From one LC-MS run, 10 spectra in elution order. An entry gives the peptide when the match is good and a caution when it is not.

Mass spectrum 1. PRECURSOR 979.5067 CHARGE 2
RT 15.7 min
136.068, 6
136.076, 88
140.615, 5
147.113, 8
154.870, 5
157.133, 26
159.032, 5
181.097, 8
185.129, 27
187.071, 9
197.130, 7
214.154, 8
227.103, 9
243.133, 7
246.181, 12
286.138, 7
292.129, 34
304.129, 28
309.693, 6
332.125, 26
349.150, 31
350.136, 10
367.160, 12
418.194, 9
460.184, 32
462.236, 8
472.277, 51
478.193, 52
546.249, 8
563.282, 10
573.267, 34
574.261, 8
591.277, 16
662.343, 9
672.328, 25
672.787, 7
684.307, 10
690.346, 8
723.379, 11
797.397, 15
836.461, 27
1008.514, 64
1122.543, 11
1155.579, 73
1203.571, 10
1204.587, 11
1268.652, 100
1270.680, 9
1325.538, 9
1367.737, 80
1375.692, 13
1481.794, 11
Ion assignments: y1+ +K (147.113); y2+ +V (246.181); y4+ +PE (472.277); y6+ +NH (723.379); y7+ +I (836.461); y9+ +GD (1008.514); y10+ +F (1155.579); y12+ +VL (1367.737); b2+ +EG (187.071); b3+ +Y (350.136); b4+ +Q (478.193); b5+ +I (591.277); b6+ +V (690.346); b10+ (1122.543); b3-H2O+ (332.125); b4-H2O+ (460.184); b5-H2O+ (573.267); a5+ (563.282); internal PE (227.103); internal GDI (286.138); internal YQ (292.129); internal GYQ (349.150); internal GYQI (462.236); Imm-Y (136.076)
Match: EGYQIVLFGDINHPEVK, probability 99%
Modifications: none
Error: +2.2 ppm
Share of listed intensity explained: 64%
Source protein: 4-hydroxy-3-methylbut-2-enyl diphosphate reductase (ispH, P65185)

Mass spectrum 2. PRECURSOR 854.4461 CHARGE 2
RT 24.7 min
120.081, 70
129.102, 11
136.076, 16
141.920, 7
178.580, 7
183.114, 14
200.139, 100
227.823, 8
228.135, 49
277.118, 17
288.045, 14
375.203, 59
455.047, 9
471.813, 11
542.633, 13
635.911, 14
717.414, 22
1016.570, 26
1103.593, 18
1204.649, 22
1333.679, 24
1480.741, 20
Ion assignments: y7+ (717.414); y10+ +GLE (1016.570); y11+ +S (1103.593); y12+ +T (1204.649); y13+ +E (1333.679); y14+ +F (1480.741); b2+ +NL (228.135); b3+ +F (375.203); y1-H2O+ (129.102); a2+ (200.139); internal FE (277.118); Imm-F (120.081)
Match: NLFETSGLESGELLAK, probability 90%
Modifications: none
Error: +2.9 ppm
Share of listed intensity explained: 79%
Source protein: Cytosol aminopeptidase (pepA, O25294)

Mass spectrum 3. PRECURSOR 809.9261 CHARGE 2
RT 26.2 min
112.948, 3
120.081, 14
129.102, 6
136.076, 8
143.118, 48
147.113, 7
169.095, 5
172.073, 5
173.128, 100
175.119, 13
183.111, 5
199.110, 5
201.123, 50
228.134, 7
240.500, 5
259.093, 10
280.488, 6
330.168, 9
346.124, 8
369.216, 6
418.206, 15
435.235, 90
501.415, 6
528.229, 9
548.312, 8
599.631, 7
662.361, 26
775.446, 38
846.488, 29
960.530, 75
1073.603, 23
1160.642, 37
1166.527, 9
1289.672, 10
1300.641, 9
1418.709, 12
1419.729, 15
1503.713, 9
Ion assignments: y1+ +R (175.119); y3+ +PY (435.235); y4+ +I (548.312); y5+ +N (662.361); y6+ +L (775.446); y7+ +A (846.488); y8+ +N (960.530); y9+ +L (1073.603); y10+ +S (1160.642); y11+ +E (1289.672); y12+ +E (1418.709); b2+ +SI (201.123); b3+ +E (330.168); y3-NH3+ (418.206); b2-H2O+ (183.111); b5-H2O+ (528.229); a2+ (173.128); internal LN (228.134); internal EE (259.093); internal EES (346.124); Imm-Y (136.076)
Match: SIEESLNALNIPYR, probability 99%
Modifications: none
Error: +0.9 ppm
Share of listed intensity explained: 78%

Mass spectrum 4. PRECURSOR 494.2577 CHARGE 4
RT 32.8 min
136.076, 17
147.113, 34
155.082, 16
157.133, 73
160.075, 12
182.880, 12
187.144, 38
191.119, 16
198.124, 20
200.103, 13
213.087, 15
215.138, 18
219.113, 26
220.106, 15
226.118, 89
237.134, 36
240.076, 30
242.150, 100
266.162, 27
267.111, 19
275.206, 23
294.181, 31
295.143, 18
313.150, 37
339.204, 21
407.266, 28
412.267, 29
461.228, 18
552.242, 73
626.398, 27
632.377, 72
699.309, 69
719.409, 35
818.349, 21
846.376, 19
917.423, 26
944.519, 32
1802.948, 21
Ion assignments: y1+ +K (147.113); y2+ +F (294.181); y3+ +L (407.266); y5+ +PQ (632.377); y6+ +S (719.409); y8+ +PQ (944.519); b2+ +VH (237.134); b5+ +EGE (552.242); b6+ +F (699.309); b7+ +F (846.376); b8+ +A (917.423); internal PQS-H2O (295.143); internal PQS (313.150); internal LPQ (339.204)
Match: VHEGEFFALPQSPQLFK, probability 99%
Modifications: none
Error: -1.5 ppm
Share of listed intensity explained: 43%
Source protein: Aspartate--tRNA(Asp/Asn) ligase (aspS, P56459)

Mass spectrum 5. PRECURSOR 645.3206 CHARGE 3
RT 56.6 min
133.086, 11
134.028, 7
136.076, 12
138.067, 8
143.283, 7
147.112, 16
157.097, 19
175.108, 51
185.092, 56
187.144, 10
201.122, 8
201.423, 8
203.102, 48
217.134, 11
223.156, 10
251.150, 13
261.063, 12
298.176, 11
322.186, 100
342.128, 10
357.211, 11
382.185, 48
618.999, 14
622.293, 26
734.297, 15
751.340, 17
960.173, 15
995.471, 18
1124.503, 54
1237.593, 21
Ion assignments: y2+ +FR (322.186); y5+ +NAD (622.293); y6+ +E (751.340); y8+ +ML (995.471); y9+ +E (1124.503); y10+ +L (1237.593); b2+ +TT (203.102); y6-NH3+ (734.297); b2-H2O+ (185.092); b3-H2O+ (298.176); a2+ (175.108); internal HL-CO (223.156); internal HL (251.150); internal PFH (382.185)
Match: TTIPFHLEMLENADFR, probability 45%; TTIPFHIEMLENADFR, probability 45%
The I/L forms fit the peaks equally well.

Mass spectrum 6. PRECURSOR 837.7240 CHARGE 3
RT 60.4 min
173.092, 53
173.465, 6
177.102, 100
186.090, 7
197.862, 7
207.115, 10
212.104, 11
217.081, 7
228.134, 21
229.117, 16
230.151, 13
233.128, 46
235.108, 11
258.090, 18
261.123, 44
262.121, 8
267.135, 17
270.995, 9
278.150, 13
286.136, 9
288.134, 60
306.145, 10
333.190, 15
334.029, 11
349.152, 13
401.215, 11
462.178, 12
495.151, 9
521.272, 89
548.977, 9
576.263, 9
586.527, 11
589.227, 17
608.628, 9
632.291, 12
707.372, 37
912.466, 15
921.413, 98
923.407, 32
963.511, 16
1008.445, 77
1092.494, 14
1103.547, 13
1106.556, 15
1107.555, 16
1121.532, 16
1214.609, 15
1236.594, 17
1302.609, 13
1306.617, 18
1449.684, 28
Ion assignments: y2+ +WK (333.190); y7+ (921.413); y8+ +S (1008.445); y9+ +L (1121.532); y11+ +NA (1306.617); b2+ +TA (173.092); internal GPC[Carbamidomethyl]F (462.178); internal PC[Carbamidomethyl]TTE (589.227)
Match: TALDTEGPC[Carbamidomethyl]FINALSPC[Carbamidomethyl]TTEWK, probability 90%
Modifications: carbamidomethylation on C9 and carbamidomethylation on C17
Error: +1.8 ppm
Share of listed intensity explained: 26%

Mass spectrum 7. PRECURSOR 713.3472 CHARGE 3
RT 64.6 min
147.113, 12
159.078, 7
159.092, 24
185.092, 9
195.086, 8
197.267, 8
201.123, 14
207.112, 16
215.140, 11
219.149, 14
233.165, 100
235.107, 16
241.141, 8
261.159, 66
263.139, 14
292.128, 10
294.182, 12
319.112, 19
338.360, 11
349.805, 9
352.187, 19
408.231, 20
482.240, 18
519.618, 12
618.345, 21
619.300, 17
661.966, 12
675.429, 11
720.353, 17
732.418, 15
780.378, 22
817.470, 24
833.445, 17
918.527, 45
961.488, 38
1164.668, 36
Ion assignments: y1+ +K (147.113); y2+ +F (294.182); y4+ +GM (482.240); y5+ +H (619.300); y6+ +T (720.353); y7+ +L (833.445); y9+ +GA (961.488); b2+ +GT (159.078); b7+ (780.378); internal SFG (292.128); Imm-W (159.092)
Match: GTWNHIAYSFGALTHGMFK, probability 99%
Modifications: none
Error: -0.3 ppm
Share of listed intensity explained: 27%

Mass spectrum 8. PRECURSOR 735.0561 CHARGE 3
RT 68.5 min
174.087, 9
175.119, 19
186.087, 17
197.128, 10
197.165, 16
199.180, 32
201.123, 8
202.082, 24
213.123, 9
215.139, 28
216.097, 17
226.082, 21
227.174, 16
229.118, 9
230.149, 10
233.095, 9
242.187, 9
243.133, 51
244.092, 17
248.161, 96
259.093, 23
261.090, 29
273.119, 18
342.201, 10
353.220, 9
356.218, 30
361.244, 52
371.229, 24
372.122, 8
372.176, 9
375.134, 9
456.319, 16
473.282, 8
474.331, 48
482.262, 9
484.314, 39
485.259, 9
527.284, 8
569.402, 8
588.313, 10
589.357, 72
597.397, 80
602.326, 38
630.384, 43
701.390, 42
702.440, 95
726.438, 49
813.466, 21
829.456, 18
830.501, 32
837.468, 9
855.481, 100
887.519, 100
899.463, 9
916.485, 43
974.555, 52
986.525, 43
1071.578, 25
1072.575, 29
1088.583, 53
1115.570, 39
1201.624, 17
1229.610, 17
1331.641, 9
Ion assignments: y2+ +TK (248.161); y3+ +L (361.244); y4+ +L (474.331); y5+ +D (589.357); y6+ +I (702.440); y7+ +Q (830.501); y8+ +G (887.519); y9+ +S (974.555); y10+ +N (1088.583); b2+ +KL (242.187); b3+ +E (371.229); b4+ +I (484.314); b5+ +I (597.397); b6+ +E (726.438); b7+ +E (855.481); b8+ +M (986.525); b9+ +E (1115.570); b10+ +N (1229.610); y2-H2O+ (230.149); y4-H2O+ (456.319); y7-NH3+ (813.466); y10-NH3+ (1071.578); y12-NH3+ (1331.641); b3-H2O+ (353.220); b7-H2O+ (837.468); b8-NH3++ (485.259); a5+ (569.402); internal NS-CO (174.087); internal GQ (186.087); internal LT-H2O (197.128); internal II-CO (199.180); internal ID-CO (201.123); internal NS (202.082); internal LT (215.139); internal EN-CO (216.097); internal EN-H2O (226.082); internal II (227.174); internal ID (229.118); internal EM-CO (233.095); internal LE (243.133); internal EN (244.092); internal EE (259.093); internal EM (261.090); internal SGQ (273.119); internal IDL (342.201); internal LEI (356.218); internal IEE (372.176); internal MEN (375.134); y10-NH3+ iso1 (1072.575)
Match: KLEIIEEMENSGQIDLLTK, probability 99%
Modifications: none
Error: +0.5 ppm
Share of listed intensity explained: 84%
Source protein: Small ribosomal subunit protein uS2 (rpsB, P56009)

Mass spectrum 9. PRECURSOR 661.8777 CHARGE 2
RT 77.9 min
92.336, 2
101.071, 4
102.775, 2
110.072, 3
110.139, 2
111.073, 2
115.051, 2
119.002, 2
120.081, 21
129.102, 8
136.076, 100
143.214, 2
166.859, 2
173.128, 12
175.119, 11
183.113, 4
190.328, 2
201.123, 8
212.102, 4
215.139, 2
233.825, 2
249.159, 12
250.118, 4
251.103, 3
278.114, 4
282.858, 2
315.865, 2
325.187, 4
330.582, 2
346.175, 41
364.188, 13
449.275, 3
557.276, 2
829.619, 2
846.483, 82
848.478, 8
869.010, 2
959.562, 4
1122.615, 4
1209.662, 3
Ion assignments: y1+ +R (175.119); y7+ (846.483); y8+ +I (959.562); y9+ +Y (1122.615); y10+ +S (1209.662); b2+ +IS (201.123); b3+ +Y (364.188); b2-H2O+ (183.113); b3-H2O+ (346.175); a2+ (173.128); internal PN (212.102); internal SY (251.103); internal IPN (325.187); Imm-F (120.081); Imm-Y (136.076)
Match: ISYIPNLFSLR, probability 50%; ISYIPNLFSIR, probability 50%
The I/L forms fit the peaks equally well.

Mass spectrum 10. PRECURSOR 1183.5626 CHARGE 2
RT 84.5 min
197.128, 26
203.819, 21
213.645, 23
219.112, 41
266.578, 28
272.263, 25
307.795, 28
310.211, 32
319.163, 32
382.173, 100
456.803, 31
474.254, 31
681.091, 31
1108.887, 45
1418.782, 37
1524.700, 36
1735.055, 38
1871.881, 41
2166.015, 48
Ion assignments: y16+ (1871.881); b2+ +FA (219.112); b3+ +Y (382.173); internal IPV (310.211)
Match: FAYIPVIFNSSIC[Carbamidomethyl]DNYSAER, probability 60%; another sequence or form, probability 40%

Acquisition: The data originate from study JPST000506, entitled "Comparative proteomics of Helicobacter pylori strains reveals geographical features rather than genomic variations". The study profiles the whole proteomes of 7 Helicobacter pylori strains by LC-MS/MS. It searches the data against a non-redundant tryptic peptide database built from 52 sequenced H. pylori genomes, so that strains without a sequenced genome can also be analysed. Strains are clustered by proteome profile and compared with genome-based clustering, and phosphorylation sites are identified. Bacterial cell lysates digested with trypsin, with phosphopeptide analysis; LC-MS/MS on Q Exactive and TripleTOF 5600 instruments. Recorded for this sample: organism: Helicobacter pylori. Proteins were digested with trypsin.